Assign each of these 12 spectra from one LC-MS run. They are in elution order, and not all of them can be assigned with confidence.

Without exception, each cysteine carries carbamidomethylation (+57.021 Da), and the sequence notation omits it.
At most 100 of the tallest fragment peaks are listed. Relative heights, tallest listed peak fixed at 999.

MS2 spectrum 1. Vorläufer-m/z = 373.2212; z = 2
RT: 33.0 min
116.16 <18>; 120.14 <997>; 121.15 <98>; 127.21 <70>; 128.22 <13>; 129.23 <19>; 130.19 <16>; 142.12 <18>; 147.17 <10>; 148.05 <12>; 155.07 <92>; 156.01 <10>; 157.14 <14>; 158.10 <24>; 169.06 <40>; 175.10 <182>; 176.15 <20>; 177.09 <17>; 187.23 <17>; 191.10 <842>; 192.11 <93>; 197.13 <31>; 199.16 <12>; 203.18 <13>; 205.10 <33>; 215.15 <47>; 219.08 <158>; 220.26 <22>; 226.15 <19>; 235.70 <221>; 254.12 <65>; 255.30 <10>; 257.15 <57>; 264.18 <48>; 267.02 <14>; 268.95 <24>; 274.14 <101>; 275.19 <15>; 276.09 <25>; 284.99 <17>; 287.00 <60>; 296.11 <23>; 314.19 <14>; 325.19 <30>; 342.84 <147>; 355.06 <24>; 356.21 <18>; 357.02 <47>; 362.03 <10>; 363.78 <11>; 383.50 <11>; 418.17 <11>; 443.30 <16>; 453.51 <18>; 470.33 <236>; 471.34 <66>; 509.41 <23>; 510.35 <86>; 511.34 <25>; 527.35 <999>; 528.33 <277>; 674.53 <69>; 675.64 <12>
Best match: AFGPVVR (confidence 0.85)
Chemical formula: C35H56N10O8 | Bonds covered: 5 of 6 | Neutral mass: 744.428 Da
Ions assigned: 120.14: imm F; 158.10: y1-NH3; 175.10: y1; 191.10: a2; 219.08: b2; 235.70: y4^2+; 257.15: y2-NH3; 264.18: y5^2+; 274.14: y2; 276.09: b3; 470.33: y4; 471.34: y4 13C; 510.35: y5-NH3; 511.34: y5-NH3 13C; 527.35: y5; 528.33: y5 13C; 674.53: y6; 675.64: y6 13C

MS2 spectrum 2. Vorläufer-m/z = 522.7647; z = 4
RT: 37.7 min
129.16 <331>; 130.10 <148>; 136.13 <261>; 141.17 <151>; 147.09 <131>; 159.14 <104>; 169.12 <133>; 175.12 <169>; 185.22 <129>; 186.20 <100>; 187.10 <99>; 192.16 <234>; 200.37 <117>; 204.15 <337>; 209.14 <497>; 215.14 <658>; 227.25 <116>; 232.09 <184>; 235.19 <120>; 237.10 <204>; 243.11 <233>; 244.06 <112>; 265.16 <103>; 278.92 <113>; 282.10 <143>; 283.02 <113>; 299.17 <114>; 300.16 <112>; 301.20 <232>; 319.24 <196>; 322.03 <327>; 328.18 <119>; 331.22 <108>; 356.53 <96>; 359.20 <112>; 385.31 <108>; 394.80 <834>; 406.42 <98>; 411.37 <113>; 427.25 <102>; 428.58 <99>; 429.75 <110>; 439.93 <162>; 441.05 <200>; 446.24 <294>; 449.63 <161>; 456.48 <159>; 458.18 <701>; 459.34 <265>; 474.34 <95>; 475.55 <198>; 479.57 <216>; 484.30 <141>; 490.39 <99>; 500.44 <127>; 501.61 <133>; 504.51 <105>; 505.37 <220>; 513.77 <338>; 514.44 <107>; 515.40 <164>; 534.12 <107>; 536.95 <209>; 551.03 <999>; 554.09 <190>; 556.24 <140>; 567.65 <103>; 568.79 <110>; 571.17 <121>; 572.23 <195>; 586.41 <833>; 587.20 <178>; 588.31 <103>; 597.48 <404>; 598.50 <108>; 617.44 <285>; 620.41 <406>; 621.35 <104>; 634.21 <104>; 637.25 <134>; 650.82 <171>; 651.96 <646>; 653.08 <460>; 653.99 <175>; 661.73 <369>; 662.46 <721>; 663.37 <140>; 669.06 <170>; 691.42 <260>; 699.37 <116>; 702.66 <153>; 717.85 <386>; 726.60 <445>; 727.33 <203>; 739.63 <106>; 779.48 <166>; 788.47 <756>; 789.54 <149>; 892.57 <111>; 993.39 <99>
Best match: none found
Neutral mass: 2087.030 Da

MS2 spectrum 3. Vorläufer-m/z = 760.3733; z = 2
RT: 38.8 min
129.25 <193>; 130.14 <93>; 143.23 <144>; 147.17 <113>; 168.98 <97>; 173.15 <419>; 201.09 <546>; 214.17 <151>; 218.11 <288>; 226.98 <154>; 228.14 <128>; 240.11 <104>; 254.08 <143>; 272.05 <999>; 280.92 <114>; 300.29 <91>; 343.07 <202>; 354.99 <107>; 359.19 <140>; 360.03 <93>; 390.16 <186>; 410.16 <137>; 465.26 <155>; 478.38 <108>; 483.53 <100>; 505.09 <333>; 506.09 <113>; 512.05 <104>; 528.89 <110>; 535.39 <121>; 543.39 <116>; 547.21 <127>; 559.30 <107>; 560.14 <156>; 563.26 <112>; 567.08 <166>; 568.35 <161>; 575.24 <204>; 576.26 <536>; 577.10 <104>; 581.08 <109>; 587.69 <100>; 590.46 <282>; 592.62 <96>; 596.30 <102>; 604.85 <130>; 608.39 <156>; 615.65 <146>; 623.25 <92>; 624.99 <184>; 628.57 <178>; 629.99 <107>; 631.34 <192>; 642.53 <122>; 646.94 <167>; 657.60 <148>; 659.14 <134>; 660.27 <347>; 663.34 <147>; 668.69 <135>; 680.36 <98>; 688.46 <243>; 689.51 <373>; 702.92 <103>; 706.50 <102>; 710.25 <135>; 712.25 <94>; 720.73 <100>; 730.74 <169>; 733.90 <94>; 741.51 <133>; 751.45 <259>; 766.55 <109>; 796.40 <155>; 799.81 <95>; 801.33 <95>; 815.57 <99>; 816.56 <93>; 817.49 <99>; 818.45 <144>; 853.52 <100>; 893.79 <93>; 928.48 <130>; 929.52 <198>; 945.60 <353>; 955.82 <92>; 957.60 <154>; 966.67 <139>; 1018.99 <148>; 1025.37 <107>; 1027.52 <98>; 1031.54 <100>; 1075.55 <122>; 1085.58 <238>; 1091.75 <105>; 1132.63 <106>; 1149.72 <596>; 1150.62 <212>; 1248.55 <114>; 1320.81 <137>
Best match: no reliable match
Neutral mass: 1518.732 Da

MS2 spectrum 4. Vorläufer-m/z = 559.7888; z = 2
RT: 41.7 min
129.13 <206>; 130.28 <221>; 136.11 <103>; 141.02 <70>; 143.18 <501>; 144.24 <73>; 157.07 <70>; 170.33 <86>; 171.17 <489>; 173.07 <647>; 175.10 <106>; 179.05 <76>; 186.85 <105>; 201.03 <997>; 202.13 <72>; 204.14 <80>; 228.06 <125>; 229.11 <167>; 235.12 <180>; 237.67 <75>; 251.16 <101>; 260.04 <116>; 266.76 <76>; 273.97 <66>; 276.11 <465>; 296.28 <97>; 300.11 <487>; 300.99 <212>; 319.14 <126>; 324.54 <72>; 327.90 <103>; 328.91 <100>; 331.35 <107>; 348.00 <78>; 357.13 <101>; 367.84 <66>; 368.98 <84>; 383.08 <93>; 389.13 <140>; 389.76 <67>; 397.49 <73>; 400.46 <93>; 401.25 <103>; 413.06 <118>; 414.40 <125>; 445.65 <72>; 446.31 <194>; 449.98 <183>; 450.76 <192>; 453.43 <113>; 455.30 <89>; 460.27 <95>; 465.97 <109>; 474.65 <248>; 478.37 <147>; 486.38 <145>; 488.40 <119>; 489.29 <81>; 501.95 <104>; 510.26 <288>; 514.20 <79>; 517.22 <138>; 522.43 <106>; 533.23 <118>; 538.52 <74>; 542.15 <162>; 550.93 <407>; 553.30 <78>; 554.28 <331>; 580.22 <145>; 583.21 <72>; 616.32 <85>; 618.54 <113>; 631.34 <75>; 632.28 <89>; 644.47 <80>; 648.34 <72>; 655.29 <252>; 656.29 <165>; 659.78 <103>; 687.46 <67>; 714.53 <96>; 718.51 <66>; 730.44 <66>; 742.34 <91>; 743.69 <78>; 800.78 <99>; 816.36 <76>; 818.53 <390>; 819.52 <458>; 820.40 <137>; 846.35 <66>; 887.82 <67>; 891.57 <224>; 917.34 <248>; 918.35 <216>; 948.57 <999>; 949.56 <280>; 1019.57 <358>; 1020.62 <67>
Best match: GLESDELVTR (confidence 0.45)
Neutral mass: 1117.563 Da
Ions assigned: 143.18: a2; 157.07: y1-H2O; 171.17: b2; 175.10: y1; 276.11: y2; 300.11: b3; 488.40: y4; 550.93: precursor-H2O^2+; 631.34: b6; 819.52: y7; 820.40: y7 13C; 948.57: y8; 949.56: y8 13C

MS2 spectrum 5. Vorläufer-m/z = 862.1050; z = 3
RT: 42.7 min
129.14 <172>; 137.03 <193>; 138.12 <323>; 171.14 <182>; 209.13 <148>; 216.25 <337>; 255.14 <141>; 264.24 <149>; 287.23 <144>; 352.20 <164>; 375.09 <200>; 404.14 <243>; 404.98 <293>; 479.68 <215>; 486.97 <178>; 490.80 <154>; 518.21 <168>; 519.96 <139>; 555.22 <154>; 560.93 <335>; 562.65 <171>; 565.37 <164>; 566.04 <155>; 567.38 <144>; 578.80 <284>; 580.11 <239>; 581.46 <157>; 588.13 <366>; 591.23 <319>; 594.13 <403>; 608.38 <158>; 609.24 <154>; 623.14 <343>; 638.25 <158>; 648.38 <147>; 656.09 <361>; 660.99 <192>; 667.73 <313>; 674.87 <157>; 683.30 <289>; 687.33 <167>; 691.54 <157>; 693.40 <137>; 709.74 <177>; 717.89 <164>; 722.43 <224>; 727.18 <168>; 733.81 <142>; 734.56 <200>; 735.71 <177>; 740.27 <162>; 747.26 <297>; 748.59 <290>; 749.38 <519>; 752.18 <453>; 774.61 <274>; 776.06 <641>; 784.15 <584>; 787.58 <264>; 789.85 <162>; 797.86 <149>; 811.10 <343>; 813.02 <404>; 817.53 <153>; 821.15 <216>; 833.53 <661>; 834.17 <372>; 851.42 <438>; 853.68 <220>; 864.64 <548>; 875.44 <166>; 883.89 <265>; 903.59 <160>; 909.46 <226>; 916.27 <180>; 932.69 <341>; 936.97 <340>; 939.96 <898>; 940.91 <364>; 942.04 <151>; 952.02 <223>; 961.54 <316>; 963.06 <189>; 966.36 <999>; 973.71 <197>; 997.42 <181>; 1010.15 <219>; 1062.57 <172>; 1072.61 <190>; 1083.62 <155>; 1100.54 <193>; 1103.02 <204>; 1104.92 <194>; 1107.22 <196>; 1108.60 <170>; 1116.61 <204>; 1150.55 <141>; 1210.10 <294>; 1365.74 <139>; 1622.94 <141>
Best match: unidentified
Neutral mass: 2583.293 Da

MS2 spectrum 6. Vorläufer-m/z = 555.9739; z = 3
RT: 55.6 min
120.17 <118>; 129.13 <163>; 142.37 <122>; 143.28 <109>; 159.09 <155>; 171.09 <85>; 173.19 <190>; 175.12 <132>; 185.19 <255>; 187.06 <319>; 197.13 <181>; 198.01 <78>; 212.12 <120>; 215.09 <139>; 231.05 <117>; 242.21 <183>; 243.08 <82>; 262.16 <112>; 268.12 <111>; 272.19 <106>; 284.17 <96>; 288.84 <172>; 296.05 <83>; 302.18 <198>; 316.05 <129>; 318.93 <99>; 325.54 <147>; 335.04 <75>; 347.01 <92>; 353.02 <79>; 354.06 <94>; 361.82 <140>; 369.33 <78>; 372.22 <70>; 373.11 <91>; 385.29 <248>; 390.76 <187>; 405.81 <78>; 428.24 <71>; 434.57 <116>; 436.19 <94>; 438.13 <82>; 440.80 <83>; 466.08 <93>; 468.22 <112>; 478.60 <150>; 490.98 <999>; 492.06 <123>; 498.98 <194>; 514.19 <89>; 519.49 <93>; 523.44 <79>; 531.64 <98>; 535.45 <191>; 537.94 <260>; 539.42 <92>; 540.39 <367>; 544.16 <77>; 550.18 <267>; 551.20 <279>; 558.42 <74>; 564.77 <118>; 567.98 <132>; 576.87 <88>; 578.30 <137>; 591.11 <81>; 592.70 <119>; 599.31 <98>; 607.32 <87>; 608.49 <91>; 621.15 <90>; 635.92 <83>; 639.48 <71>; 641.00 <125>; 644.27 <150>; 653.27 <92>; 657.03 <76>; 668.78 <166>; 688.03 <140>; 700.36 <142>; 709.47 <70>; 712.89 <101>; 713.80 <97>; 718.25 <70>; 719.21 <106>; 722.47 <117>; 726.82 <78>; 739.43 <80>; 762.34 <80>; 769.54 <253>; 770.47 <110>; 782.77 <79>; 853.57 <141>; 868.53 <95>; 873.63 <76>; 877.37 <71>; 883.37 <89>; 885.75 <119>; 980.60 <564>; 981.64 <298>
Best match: ITATSIVPNPHVGGFR (confidence 0.95)
Chemical formula: C75H120N22O21 | Bonds covered: 7 of 15 | Neutral mass: 1664.900 Da
Ions assigned: 120.17: imm F; 175.12: y1; 187.06: a2; 215.09: b2; 369.33: b4-H2O; 436.19: y4; 490.98: y9^2+; 535.45: y5; 540.39: y10^2+; 726.82: y14^2+; 769.54: y7; 770.47: y7 13C; 980.60: y9; 981.64: y9 13C

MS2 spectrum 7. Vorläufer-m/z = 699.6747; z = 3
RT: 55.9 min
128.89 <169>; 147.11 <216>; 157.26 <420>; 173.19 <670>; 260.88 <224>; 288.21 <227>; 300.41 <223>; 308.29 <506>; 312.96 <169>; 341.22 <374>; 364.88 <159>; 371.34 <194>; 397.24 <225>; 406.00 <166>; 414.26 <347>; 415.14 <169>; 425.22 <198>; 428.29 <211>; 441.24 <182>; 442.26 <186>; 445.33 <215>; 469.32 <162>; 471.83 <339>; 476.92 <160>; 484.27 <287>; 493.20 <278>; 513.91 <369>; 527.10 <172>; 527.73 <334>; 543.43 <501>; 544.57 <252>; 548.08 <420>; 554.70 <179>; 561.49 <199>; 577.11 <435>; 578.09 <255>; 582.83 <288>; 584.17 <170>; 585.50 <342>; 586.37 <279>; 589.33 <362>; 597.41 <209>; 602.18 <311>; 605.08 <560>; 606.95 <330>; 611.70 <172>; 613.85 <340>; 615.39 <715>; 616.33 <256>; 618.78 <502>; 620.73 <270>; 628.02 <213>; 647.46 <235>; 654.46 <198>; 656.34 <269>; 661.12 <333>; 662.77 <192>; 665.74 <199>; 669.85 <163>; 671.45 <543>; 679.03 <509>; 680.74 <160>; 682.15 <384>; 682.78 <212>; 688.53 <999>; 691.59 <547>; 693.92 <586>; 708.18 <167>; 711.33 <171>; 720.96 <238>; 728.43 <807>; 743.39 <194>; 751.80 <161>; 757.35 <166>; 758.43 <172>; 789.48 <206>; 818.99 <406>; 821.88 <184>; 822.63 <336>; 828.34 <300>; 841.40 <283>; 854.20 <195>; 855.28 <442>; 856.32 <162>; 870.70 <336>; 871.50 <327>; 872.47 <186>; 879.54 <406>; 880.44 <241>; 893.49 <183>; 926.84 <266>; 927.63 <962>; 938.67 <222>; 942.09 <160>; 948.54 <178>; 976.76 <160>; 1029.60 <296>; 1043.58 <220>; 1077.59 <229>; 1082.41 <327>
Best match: no reliable match
Neutral mass: 2096.002 Da

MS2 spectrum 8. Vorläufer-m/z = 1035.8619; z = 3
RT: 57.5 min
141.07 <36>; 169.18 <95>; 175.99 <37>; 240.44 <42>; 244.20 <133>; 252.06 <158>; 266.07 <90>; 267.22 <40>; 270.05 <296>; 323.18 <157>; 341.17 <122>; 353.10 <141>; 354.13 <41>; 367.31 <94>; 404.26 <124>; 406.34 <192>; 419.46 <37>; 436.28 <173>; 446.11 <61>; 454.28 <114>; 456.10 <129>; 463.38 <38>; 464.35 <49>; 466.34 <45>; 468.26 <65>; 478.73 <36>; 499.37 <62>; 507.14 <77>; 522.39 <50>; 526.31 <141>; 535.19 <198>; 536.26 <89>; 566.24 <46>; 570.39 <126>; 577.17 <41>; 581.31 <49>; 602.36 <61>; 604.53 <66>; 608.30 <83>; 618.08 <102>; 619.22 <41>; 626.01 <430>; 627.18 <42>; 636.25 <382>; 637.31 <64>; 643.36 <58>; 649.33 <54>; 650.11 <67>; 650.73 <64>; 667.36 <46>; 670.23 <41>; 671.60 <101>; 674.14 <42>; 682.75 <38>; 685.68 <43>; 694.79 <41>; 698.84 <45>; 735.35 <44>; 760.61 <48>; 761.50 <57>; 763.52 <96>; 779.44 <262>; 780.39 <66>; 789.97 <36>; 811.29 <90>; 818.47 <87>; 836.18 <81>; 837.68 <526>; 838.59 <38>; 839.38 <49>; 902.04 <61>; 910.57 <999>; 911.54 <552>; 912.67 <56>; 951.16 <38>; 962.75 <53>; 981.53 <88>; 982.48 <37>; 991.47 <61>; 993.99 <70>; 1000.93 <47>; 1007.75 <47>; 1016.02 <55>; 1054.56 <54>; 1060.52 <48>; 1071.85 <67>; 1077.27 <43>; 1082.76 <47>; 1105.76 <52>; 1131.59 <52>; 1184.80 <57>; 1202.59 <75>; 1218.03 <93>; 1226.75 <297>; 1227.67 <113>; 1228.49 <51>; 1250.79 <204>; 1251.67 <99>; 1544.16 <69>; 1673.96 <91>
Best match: none found
Neutral mass: 3104.564 Da

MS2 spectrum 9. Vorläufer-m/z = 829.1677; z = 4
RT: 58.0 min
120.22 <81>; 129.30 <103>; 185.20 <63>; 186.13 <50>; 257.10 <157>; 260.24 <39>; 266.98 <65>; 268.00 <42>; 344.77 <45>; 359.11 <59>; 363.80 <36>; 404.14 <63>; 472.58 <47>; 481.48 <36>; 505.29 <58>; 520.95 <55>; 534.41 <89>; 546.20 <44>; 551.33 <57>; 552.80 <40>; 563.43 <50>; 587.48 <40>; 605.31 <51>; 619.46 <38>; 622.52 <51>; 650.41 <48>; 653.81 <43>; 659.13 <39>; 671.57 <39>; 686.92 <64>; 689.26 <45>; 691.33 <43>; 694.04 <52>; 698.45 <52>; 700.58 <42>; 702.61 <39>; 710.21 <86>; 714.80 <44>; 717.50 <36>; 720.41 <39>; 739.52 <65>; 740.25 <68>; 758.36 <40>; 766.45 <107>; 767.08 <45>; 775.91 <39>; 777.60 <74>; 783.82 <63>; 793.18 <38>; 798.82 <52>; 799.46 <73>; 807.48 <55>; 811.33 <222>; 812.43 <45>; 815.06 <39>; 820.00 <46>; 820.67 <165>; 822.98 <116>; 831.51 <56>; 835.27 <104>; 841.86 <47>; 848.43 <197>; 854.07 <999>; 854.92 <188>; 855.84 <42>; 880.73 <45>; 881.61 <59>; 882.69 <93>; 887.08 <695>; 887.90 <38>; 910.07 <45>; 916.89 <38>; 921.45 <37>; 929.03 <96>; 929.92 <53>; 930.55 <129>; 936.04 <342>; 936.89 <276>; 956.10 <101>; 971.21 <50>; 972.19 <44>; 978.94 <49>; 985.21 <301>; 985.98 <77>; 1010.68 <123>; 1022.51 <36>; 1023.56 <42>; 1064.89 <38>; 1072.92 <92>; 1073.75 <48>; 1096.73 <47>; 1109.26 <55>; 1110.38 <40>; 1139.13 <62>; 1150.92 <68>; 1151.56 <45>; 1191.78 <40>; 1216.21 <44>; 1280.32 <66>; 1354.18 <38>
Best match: unidentified
Neutral mass: 3312.642 Da

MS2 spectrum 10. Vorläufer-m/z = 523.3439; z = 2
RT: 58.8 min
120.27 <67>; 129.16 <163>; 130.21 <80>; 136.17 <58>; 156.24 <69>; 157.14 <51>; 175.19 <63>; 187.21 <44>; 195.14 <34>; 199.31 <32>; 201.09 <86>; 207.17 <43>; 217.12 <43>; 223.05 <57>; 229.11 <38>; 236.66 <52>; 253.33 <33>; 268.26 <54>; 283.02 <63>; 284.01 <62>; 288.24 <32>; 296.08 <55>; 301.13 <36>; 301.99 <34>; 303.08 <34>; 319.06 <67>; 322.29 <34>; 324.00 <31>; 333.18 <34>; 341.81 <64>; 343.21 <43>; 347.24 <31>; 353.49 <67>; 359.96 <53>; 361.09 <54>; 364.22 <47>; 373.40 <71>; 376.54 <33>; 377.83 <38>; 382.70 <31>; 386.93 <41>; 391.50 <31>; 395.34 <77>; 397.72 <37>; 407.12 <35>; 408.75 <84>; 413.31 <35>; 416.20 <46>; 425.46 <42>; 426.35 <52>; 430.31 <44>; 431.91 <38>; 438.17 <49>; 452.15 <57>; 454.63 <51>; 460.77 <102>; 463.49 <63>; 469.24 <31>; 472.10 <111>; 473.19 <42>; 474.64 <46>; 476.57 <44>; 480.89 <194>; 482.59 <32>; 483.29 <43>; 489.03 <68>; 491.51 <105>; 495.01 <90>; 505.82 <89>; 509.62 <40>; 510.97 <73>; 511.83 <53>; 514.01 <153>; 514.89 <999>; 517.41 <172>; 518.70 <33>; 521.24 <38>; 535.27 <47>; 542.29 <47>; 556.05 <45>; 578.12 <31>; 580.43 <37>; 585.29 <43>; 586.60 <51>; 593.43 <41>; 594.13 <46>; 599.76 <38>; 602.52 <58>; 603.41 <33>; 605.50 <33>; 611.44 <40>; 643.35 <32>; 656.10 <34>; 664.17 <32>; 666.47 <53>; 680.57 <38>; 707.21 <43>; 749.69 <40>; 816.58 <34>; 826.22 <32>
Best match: unassigned
Neutral mass: 1044.673 Da

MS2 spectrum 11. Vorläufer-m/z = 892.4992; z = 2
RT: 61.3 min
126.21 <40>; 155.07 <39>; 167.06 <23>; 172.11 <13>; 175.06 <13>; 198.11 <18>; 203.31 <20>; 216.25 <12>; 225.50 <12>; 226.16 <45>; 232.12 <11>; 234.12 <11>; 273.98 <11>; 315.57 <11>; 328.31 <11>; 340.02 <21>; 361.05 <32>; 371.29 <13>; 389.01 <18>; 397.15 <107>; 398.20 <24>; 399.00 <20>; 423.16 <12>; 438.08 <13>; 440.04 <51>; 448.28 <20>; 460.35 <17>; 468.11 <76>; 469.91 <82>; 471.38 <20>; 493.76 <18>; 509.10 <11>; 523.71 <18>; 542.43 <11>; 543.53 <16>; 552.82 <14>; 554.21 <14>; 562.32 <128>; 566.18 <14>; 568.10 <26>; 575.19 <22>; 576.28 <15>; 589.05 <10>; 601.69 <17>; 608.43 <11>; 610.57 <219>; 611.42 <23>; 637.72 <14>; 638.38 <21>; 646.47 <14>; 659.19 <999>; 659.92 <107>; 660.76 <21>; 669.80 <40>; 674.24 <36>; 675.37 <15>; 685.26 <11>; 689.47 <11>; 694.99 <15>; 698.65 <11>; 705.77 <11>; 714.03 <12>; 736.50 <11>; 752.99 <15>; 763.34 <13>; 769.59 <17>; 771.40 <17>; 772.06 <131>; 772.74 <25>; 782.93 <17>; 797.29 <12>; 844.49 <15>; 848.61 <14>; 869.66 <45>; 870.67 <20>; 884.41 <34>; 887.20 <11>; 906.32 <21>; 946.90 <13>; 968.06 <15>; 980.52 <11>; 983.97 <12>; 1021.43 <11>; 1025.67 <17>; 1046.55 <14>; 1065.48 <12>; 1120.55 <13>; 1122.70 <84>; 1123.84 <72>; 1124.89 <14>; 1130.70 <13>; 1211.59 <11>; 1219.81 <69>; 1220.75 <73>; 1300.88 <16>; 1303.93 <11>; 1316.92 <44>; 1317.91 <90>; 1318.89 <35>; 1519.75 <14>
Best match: no reliable match
Neutral mass: 1782.984 Da

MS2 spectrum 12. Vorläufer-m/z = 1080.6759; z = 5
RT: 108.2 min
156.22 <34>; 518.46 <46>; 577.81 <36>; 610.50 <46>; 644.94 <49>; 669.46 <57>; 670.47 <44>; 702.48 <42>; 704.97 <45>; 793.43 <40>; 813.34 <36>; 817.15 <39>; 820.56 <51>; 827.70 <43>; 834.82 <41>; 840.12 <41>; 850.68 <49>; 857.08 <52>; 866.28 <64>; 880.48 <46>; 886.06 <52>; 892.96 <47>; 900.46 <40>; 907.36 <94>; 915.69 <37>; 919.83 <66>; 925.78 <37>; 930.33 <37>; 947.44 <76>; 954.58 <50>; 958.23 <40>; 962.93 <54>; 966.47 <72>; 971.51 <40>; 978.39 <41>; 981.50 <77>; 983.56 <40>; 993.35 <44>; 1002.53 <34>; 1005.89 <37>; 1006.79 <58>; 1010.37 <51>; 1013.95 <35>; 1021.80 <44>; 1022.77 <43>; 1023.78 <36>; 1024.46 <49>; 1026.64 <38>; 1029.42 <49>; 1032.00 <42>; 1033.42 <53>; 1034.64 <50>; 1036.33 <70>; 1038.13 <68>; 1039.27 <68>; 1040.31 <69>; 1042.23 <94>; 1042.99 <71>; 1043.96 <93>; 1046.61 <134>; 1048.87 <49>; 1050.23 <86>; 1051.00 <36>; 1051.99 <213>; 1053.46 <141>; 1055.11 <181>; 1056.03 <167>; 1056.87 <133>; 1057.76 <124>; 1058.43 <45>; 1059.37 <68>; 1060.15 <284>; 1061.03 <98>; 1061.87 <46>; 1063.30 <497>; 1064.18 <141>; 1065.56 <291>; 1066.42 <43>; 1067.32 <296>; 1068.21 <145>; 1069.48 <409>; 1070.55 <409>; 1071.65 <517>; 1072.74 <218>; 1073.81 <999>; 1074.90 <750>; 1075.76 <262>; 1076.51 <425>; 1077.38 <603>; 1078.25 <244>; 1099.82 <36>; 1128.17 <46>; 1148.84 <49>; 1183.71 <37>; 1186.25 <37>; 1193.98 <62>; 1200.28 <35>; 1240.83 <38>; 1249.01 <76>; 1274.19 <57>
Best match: no reliable match
Neutral mass: 5398.343 Da

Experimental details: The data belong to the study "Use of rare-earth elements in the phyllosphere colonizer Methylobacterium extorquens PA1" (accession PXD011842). The biological source of the sample is Methylorubrum extorquens PA1. The sample: strain: PA1; material: bacterial cells; setting: in planta (Arabidopsis thaliana phyllosphere). The digesting enzyme was trypsin. Instrument used: Orbitrap Fusion. Fragmentation used: HCD. Expect fragment mass errors of up to 0.5 m/z.